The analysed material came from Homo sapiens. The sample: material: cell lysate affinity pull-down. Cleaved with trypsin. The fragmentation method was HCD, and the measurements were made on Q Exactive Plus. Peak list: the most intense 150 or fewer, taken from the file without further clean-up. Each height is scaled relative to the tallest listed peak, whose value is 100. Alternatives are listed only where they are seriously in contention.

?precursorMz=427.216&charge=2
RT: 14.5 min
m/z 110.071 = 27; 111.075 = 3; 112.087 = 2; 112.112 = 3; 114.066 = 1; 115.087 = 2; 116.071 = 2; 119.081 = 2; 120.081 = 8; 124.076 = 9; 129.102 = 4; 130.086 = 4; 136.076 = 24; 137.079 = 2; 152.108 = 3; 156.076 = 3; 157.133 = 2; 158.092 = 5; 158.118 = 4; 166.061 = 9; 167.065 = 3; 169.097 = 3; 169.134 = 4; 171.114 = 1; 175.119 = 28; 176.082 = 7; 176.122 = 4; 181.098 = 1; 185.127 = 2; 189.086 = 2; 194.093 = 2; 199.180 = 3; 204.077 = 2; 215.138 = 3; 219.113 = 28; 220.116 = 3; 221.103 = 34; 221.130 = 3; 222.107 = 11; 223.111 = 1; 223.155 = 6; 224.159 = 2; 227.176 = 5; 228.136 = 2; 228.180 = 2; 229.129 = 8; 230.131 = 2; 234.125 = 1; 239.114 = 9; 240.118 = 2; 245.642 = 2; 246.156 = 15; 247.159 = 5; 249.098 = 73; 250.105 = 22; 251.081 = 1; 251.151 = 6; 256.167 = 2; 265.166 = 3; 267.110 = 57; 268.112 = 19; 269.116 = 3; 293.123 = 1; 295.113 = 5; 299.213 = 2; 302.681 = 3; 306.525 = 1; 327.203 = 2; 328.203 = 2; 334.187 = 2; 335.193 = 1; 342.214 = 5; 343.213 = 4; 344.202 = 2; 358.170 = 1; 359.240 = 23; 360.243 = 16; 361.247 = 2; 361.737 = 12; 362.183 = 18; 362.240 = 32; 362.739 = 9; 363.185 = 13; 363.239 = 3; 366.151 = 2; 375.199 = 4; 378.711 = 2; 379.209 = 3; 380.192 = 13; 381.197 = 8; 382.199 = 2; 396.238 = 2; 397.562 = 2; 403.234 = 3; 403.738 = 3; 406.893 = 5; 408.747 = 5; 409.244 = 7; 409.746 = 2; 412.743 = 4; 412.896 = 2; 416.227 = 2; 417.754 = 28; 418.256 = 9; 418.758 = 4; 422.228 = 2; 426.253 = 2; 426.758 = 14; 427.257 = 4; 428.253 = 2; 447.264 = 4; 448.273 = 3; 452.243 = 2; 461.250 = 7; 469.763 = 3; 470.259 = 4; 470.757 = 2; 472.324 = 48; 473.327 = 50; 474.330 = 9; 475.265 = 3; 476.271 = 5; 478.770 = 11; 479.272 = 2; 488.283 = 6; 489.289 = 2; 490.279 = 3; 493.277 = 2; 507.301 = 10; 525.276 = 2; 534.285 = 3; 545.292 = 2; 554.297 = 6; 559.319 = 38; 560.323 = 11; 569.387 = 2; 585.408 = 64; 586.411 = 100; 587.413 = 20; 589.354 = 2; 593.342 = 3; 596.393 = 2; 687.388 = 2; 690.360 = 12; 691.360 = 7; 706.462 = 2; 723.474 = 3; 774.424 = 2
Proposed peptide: YMALAER - 0.80; else YMALEAR - 0.05
Peak labels for the first candidate:
- y1, 175.119
- y3, 375.199
- y4, 488.283
- y5, 559.319
- y6, 690.360
- b2, 295.113
- b3, 366.151
- y1-NH3, 158.092
- y3-NH3, 358.170
- immonium R-NH3, 112.087
- immonium Y, 136.076
- immonium Y iso1, 137.079
- y1 iso1, 176.122
- y4 iso1, 489.289
- y5 iso1, 560.323
- y6 iso1, 691.360